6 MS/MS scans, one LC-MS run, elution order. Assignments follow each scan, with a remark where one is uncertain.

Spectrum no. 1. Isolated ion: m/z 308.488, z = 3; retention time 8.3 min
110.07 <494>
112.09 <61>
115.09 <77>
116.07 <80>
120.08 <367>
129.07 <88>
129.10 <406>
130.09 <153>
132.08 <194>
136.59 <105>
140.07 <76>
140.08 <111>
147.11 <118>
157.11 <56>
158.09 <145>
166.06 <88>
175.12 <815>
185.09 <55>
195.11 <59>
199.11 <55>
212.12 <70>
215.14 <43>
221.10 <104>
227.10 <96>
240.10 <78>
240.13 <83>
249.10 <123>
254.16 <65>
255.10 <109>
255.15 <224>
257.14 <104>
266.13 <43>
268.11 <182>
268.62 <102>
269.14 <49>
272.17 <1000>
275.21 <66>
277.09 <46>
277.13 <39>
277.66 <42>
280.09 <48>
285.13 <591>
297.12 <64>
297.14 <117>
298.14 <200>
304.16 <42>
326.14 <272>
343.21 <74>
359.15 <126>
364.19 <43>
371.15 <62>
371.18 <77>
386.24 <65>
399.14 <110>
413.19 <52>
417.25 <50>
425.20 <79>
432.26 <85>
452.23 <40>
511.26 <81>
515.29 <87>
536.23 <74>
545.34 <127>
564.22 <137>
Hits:
* FHQQ(-nh3)GAPR	tentative
Annotated peaks:
  110.07 imm(H)
  112.09 imm(R-NH3)
  120.08 imm(F)
  129.07 int(GA)
  136.59 y2++
  157.11 y1-H2O
  158.09 y1-NH3
  175.12 y1
  240.10 int(QQ(-nh3))
  254.16 y2-H2O
  255.15 y2-NH3
  257.14 a2
  266.13 int(HQ)
  272.17 y2
  285.13 b2
  297.12 int(QQ(-nh3)G)
  343.21 y3
  413.19 b3
  511.26 y5
  564.22 b5-NH3

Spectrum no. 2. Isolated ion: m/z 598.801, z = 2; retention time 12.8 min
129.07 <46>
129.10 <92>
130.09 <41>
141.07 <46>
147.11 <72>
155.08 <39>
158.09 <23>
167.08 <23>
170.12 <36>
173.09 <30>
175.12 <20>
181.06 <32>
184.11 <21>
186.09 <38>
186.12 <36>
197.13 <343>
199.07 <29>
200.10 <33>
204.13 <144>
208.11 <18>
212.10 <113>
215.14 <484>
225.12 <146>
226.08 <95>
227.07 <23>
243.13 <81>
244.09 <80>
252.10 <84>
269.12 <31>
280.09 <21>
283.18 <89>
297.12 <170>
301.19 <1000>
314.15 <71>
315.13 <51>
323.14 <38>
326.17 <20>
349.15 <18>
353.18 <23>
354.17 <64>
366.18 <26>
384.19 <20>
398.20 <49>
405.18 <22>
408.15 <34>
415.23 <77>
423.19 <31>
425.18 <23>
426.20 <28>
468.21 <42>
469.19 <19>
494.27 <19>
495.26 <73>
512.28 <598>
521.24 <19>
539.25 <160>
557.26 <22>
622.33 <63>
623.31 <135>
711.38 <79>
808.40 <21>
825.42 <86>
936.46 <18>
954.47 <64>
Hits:
* ELENAQPNPGK	firm
Share of listed intensity explained: 80%
Species: Mus musculus
Termini: one end was not made by the enzyme
Annotated peaks:
  129.10 y1-H2O
  130.09 y1-NH3
  147.11 y1
  155.08 int(PG)
  158.09 int(NA-CO)
  184.11 int(PN-CO)
  186.09 int(NA)
  186.12 y2-H2O
  200.10 int(AQ)
  204.13 y2
  212.10 int(PN)
  215.14 a2
  225.12 b2-H2O
  226.08 int(EN-H2O)
  243.13 b2
  244.09 int(EN)
  269.12 int(NPG)
  283.18 y3-H2O
  297.12 int(ENA-H2O)
  301.19 y3
  314.15 int(NAQ)
  315.13 int(ENA)
  354.17 b3-H2O
  366.18 int(PNPG)
  398.20 y4-NH3
  415.23 y4
  468.21 b4-H2O
  469.19 b4-NH3
  495.26 y5-NH3
  512.28 y5
  539.25 b5-H2O
  557.26 b5
  623.31 y6-NH3
  711.38 y7
  808.40 y8-NH3
  825.42 y8
  936.46 y9-H2O
  954.47 y9

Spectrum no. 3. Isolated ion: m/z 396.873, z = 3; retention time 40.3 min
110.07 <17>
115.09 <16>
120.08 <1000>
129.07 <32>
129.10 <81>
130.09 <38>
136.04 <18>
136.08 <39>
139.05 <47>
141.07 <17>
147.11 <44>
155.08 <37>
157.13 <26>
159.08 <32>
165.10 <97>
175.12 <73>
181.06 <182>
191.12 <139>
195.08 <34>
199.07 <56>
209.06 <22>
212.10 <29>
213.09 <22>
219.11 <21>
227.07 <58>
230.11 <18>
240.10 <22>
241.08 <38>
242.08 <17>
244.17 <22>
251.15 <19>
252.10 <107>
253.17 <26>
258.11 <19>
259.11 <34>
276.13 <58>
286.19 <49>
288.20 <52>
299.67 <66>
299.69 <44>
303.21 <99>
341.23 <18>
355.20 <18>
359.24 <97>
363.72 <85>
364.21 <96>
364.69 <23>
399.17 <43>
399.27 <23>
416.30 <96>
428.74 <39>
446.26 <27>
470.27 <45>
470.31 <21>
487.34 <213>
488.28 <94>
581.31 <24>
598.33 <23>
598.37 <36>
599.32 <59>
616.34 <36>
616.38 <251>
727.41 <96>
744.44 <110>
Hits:
* ED(-h2o)AFQEAIRK	tentative
* E(-h2o)DAFQEAIRK	speculative
The site of the modification is ambiguous.
Species: Mus musculus
Annotated peaks for the first candidate:
  120.08 imm(F)
  129.10 y1-H2O
  130.09 y1-NH3
  147.11 y1
  191.12 int(AF-CO)
  199.07 a2
  209.06 b2-H2O
  219.11 int(AF)
  227.07 b2
  230.11 int(QE-CO)
  240.10 int(QE-H2O)
  244.17 y4++
  258.11 int(QE)
  276.13 int(FQ)
  286.19 y2-NH3
  299.69 y5-H2O++
  303.21 y2
  341.23 int(AIR)
  363.72 y6-H2O++
  364.21 y6-NH3++
  399.27 y3-NH3
  416.30 y3
  446.26 y7++
  470.27 int(EAIR)
  470.31 y4-NH3
  487.34 y4
  598.37 y5-H2O
  616.38 y5
  727.41 y6-NH3
  744.44 y6

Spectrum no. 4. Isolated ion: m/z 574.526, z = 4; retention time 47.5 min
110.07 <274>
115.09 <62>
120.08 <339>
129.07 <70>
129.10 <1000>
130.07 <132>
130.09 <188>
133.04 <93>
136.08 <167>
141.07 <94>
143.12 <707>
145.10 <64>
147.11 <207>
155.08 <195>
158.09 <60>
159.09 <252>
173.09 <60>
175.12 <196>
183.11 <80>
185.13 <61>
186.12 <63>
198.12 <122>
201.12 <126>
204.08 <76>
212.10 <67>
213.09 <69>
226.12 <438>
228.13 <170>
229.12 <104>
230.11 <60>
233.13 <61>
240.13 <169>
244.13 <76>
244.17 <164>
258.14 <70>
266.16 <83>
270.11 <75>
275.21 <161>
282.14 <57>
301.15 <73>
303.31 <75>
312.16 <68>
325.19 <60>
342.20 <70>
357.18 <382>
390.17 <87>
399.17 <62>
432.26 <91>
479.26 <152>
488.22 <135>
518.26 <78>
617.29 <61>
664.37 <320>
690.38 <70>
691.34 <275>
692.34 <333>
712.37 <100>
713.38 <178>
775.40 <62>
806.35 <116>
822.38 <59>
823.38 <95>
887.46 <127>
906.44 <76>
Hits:
* (cam)-LGEMWNNTAADDKQPYEKK	tentative
Annotated peaks:
  129.10 y1-H2O
  130.09 y1-NH3
  136.08 imm(Y)
  143.12 a1
  147.11 y1
  159.09 imm(W)
  226.12 int(TAA-H2O)
  228.13 b2
  244.13 int(TAA)
  275.21 y2
  357.18 b3
  390.17 int(PYE)
  488.22 b4
  518.26 int(PYEK)
  664.37 y5
  775.40 y6-NH3

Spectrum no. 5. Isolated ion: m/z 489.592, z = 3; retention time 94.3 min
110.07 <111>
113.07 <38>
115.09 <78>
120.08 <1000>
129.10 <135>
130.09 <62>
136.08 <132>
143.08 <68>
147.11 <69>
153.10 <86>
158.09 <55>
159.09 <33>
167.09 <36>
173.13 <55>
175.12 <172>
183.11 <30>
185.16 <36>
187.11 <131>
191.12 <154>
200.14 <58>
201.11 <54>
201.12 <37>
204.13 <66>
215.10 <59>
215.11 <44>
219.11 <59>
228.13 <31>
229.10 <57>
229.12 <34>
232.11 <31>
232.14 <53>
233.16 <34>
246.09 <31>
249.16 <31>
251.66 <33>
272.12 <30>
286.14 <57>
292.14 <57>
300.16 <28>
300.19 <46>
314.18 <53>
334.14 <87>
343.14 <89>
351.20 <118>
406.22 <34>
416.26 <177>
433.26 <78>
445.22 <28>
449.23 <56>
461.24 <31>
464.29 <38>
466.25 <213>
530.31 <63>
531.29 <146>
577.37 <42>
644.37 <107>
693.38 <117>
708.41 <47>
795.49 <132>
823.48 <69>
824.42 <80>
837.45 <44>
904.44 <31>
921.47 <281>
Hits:
* FADVIPMNLPH(cam)R	fair
Annotated peaks:
  110.07 imm(H)
  120.08 imm(F)
  158.09 y1-NH3
  175.12 y1
  187.11 int(DV-CO)
  191.12 a2
  200.14 int(NL-CO)
  201.11 int(PM-CO)
  215.10 int(DV)
  219.11 b2
  228.13 int(NL)
  229.10 int(PM)
  246.09 int(MN)
  286.14 int(ADV)
  292.14 int(PH(cam))
  334.14 b3
  343.14 int(PMN)
  449.23 y3-NH3
  461.24 y7++
  466.25 y3
  693.38 y5
  824.42 y6
  904.44 y7-NH3
  921.47 y7

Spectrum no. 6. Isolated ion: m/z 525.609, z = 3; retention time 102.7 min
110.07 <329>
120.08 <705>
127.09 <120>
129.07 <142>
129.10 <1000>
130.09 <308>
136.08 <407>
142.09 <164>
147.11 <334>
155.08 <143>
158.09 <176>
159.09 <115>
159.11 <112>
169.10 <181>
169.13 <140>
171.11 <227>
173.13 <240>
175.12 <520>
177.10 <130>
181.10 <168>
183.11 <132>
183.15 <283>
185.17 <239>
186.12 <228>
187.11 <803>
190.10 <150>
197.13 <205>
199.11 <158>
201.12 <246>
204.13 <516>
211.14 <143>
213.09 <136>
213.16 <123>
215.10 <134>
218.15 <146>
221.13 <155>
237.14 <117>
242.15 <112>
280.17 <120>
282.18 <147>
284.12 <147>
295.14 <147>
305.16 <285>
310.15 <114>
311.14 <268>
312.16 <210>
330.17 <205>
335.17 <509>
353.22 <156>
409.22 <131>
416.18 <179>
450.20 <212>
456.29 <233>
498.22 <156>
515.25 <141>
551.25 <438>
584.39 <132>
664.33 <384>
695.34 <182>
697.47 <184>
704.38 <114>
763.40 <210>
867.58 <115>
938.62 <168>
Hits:
* VN(deam)SVNPTVVLTDMGK	firm
Share of listed intensity explained: 42%
Species: Mus musculus
Annotated peaks:
  129.10 y1-H2O
  130.09 y1-NH3
  147.11 y1
  186.12 y2-H2O
  187.11 a2
  204.13 y2
  215.10 b2
  284.12 b3-H2O
  312.16 int(LTD-H2O)
  330.17 int(LTD)
  335.17 y3
  416.18 int(N(deam)SVN)
  450.20 y4
  498.22 b5-NH3
  515.25 b5
  551.25 y5
  664.33 y6
  695.34 b7-H2O
  763.40 y7

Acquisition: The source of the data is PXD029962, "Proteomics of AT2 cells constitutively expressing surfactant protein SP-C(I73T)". The sample originates from Mus musculus. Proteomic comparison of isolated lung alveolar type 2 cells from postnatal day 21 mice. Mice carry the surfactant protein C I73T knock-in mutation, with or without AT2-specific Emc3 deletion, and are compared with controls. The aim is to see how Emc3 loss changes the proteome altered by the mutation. AT2 cells isolated, proteins extracted by MPLEx, reduced, alkylated, trypsin digested, C18 desalted; nanoLC (70 cm C18) on Q Exactive HF-X, data-dependent HCD, label-free. Recorded for this sample: strain: C57BL/6J; material: isolated lung alveolar type 2 cells; genotype: Sftpc I73T knock-in with Emc3 deletion in AT2 cells (I73T/CreERT;Emc3 flox/flox). Protease: trypsin. Frag. method: HCD.